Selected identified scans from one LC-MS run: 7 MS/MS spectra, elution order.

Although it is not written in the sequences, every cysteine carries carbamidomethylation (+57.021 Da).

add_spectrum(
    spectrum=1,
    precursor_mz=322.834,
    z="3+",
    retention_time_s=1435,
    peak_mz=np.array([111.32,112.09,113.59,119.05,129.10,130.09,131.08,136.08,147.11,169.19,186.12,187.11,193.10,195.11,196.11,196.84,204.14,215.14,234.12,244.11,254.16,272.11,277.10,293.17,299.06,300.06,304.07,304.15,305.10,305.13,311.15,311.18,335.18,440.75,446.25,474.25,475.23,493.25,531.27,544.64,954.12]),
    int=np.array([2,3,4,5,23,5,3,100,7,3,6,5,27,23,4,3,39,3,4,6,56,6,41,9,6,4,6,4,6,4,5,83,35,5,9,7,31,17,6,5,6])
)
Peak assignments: 147.11 (y(1)) | 204.14 (y(2)) | 335.18 (y(3)) | 493.25 (y(5)) | 254.16 (b(2)) | 311.18 (b(3)) | 474.25 (b(4)) | 531.27 (b(5)) | 129.10 (y(1)-18) | 130.09 (y(1)-17) | 186.12 (y(2)-18) | 187.11 (y(2)-17) | 475.23 (y(5)-18) | 293.17 (b(3)-18) | 446.25 (a(4)) | 112.09 (Imm-R-17) | 136.08 (Imm-Y)
Sequence: RPGYGTMGK - very high
Chemical formula: C41H67N13O12S
Protein: Protein argonaute-3 (AGO3, Q9H9G7)

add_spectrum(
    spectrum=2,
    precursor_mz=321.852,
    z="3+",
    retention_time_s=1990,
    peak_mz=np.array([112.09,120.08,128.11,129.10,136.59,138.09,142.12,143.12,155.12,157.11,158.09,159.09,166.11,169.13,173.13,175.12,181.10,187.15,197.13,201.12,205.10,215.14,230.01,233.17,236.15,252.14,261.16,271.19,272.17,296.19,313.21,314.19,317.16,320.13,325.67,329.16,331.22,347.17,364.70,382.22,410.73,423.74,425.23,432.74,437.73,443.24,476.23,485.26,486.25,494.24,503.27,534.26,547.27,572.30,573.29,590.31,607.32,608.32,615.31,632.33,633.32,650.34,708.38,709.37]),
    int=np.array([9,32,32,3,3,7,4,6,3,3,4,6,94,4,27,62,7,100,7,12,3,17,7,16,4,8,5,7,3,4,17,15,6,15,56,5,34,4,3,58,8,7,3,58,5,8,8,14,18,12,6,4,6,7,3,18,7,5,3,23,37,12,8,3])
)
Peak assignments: 175.12 (y(1)) | 331.22 (y(2)) | 166.11 (y(2)^2+) | 503.27 (y(4)) | 252.14 (y(4)^2+) | 650.34 (y(5)) | 325.67 (y(5)^2+) | 382.22 (y(6)^2+) | 432.74 (y(7)^2+) | 201.12 (b(2)) | 157.11 (y(1)-18) | 158.09 (y(1)-17) | 313.21 (y(2)-18) | 314.19 (y(2)-17) | 485.26 (y(4)-18) | 486.25 (y(4)-17) | 632.33 (y(5)-18) | 317.16 (y(5)-17^2+) | 423.74 (y(7)-18^2+) | 173.13 (a(2)) | 187.15 (int TI-28) | 197.13 (int TI-18) | 205.10 (int FG) | 215.14 (int TI) | 233.17 (int IF-28) | 261.16 (int IF) | 320.13 (int FGD) | 329.16 (int GDR) | 476.23 (int FGDR) | 112.09 (Imm-R-17) | 120.08 (Imm-F)
Sequence: VTIFGDRR - very high
Chemical formula: C42H70N14O12
Protein: Protein argonaute-3 (AGO3, Q9H9G7)

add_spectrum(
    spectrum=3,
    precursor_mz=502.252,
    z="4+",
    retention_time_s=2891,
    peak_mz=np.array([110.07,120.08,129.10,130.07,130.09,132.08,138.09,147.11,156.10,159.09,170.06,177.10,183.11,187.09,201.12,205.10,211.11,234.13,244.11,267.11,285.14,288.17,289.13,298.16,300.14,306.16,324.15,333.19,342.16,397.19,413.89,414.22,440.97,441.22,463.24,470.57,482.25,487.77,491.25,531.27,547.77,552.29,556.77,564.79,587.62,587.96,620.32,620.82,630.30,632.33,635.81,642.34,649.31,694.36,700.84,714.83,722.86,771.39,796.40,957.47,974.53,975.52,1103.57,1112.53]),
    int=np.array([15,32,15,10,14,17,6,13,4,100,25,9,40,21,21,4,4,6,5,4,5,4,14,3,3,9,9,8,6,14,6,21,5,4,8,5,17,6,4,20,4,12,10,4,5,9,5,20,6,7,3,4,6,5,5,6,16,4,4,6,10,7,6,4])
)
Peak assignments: 147.11 (y(1)) | 333.19 (y(2)) | 632.33 (y(5)) | 974.53 (y(8)) | 487.77 (y(8)^2+) | 1103.57 (y(9)) | 552.29 (y(9)^2+) | 620.82 (y(10)^2+) | 414.22 (y(10)^3+) | 694.36 (y(11)^2+) | 463.24 (y(11)^3+) | 722.86 (y(12)^2+) | 482.25 (y(12)^3+) | 796.40 (y(13)^2+) | 531.27 (y(13)^3+) | 129.10 (y(1)-18) | 130.09 (y(1)-17) | 211.11 (b(2)-18) | 397.19 (b(3)-18) | 201.12 (a(2)) | 177.10 (int FG-28) | 205.10 (int FG) | 267.11 (int HQ(+0.98)) | 285.14 (int FH) | 300.14 (int PAM) | 342.16 (int GFH) | 110.07 (Imm-H) | 120.08 (Imm-F) | 159.09 (Imm-W)
Sequence: EVWFGFHQ(+0.98)SVRPAMWK - very high
Chemical formula: C96H132N24O22S

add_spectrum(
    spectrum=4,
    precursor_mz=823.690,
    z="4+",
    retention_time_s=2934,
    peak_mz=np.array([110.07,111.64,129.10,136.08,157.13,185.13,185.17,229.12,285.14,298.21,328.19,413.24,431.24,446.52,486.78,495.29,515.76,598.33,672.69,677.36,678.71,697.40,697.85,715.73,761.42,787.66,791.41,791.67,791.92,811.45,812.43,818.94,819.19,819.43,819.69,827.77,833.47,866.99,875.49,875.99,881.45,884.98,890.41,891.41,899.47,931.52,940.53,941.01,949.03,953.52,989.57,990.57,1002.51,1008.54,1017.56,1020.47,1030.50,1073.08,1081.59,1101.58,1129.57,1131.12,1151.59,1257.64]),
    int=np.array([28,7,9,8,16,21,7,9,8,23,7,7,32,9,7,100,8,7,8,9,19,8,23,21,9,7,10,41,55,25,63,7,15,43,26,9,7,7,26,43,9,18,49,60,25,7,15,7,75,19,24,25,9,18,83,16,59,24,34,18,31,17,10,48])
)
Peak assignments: 875.99 (y(15)^2+) | 598.33 (b(5)) | 697.40 (b(6)) | 812.43 (b(7)) | 899.47 (b(8)) | 1030.50 (b(9)) | 515.76 (b(9)^2+) | 1129.57 (b(10)) | 1257.64 (b(11)) | 697.85 (b(12)^2+) | 1151.59 (b(20)^2+) | 129.10 (y(1)-18) | 486.78 (y(8)-18^2+) | 866.99 (y(15)-18^2+) | 940.53 (y(16)-18^2+) | 941.01 (y(16)-17^2+) | 1073.08 (y(18)-18^2+) | 881.45 (b(8)-18) | 1002.51 (a(9)) | 1101.58 (a(10)) | 819.19 (precursor-18^4+) | 819.43 (precursor-17^4+) | 328.19 (int EVV) | 110.07 (Imm-H) | 136.08 (Imm-Y) | 819.69 (precursor-17^4+ 13C)
Sequence: VNREVVDSMVQHFKVTIFGDRRPVYDGK - high
Chemical formula: C146H231N43O42S
Protein: Protein argonaute-3 (AGO3, Q9H9G7)

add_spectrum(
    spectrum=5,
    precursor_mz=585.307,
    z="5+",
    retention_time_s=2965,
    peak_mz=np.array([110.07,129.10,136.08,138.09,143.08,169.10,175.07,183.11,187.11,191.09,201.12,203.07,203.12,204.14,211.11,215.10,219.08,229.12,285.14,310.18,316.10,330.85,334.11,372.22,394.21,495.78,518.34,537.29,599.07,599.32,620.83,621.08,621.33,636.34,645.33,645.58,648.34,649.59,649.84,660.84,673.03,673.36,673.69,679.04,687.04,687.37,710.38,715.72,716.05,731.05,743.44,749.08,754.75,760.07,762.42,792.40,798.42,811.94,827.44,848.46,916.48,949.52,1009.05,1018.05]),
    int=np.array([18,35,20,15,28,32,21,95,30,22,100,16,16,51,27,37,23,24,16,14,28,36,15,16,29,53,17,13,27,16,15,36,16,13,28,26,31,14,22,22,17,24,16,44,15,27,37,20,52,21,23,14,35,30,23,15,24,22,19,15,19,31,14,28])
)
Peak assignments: 204.14 (y(2)) | 495.78 (y(8)^2+) | 330.85 (y(8)^3+) | 811.94 (y(14)^2+) | 949.52 (y(16)^2+) | 1018.05 (y(17)^2+) | 679.04 (y(17)^3+) | 754.75 (y(19)^3+) | 798.42 (y(20)^3+) | 827.44 (y(21)^3+) | 229.12 (b(2)) | 129.10 (y(1)-18) | 187.11 (y(2)-17) | 1009.05 (y(17)-18^2+) | 211.11 (b(2)-18) | 310.18 (b(3)-18) | 201.12 (a(2)) | 316.10 (int DSM-18) | 334.11 (int DSM) | 110.07 (Imm-H) | 136.08 (Imm-Y)
Sequence: EVVDSMVQHFKVTIFGDRRPVYDGK - high
Chemical formula: C131H204N36O38S
Protein: Protein argonaute-3 (AGO3, Q9H9G7)

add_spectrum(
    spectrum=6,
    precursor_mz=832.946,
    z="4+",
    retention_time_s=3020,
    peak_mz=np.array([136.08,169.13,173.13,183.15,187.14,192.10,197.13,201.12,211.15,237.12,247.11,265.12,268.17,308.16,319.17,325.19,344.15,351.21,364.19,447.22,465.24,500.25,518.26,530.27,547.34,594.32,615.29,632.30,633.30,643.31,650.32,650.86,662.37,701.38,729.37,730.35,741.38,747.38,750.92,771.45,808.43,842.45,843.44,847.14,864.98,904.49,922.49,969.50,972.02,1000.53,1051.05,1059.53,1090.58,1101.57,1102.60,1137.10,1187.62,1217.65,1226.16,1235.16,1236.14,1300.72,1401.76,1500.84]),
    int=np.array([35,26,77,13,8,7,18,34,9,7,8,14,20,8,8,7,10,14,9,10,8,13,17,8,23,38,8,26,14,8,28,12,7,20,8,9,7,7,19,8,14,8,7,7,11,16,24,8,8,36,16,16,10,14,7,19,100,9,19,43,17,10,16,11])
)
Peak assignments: 547.34 (y(4)) | 662.37 (y(5)) | 904.49 (y(8)) | 1090.58 (y(10)) | 1187.62 (y(11)) | 594.32 (y(11)^2+) | 1300.72 (y(12)) | 650.86 (y(12)^2+) | 1401.76 (y(13)) | 701.38 (y(13)^2+) | 1500.84 (y(14)) | 750.92 (y(14)^2+) | 808.43 (y(15)^2+) | 864.98 (y(16)^2+) | 922.49 (y(17)^2+) | 972.02 (y(18)^2+) | 1000.53 (y(19)^2+) | 1051.05 (y(20)^2+) | 1101.57 (y(21)^2+) | 1137.10 (y(22)^2+) | 1235.16 (y(24)^2+) | 201.12 (b(2)) | 364.19 (b(3)) | 465.24 (b(4)) | 650.32 (b(6)) | 747.38 (b(7)) | 1226.16 (y(24)-18^2+) | 447.22 (b(4)-18) | 518.26 (b(5)-18) | 632.30 (b(6)-18) | 633.30 (b(6)-17) | 729.37 (b(7)-18) | 730.35 (b(7)-17) | 842.45 (b(8)-18) | 843.44 (b(8)-17) | 173.13 (a(2)) | 169.13 (int PV-28) | 183.15 (int PL-28) | 197.13 (int PV) | 211.15 (int PL) | 237.12 (int YT-28) | 247.11 (int YT-18) | 265.12 (int YT) | 268.17 (int PVA) | 325.19 (int NPL) | 344.15 (int DLD) | 136.08 (Imm-Y)
Sequence: SLYTANPLPVATTGVDLDVTLPGEGGKDRPFK - very high
Chemical formula: C149H238N38O48
Protein: Protein argonaute-3 (AGO3, Q9H9G7)

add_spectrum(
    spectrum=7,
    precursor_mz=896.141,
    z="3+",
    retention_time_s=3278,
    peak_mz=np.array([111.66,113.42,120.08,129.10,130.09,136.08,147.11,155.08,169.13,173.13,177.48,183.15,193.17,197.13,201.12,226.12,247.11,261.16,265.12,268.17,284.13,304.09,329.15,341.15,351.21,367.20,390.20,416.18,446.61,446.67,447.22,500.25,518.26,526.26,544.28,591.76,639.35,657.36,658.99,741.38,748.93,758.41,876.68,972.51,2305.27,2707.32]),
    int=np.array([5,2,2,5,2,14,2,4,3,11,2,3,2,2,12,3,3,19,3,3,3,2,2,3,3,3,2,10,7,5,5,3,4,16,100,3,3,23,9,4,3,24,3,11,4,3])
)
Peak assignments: 147.11 (y(1)) | 261.16 (y(3)) | 390.20 (y(4)) | 447.22 (y(5)) | 544.28 (y(6)) | 657.36 (y(7)) | 758.41 (y(8)) | 972.51 (y(10)) | 201.12 (b(2)) | 129.10 (y(1)-18) | 130.09 (y(1)-17) | 526.26 (y(6)-18) | 639.35 (y(7)-18) | 741.38 (y(8)-17) | 518.26 (b(5)-18) | 173.13 (a(2)) | 155.08 (int PG) | 169.13 (int PV-28) | 197.13 (int PV) | 247.11 (int YT-18) | 265.12 (int YT) | 268.17 (int PVA) | 284.13 (int PGE) | 341.15 (int PGEG) | 136.08 (Imm-Y)
Sequence: SLYTANPLPVATTGVDLDVTLPGEGGK selected as M+1 - high
Chemical formula: C119H193N29O41
Protein: Protein argonaute-3 (AGO3, Q9H9G7)

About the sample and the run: Sampled organism(s): Homo sapiens. The proteins underwent trypsin digestion. Precursors were fragmented using HCD.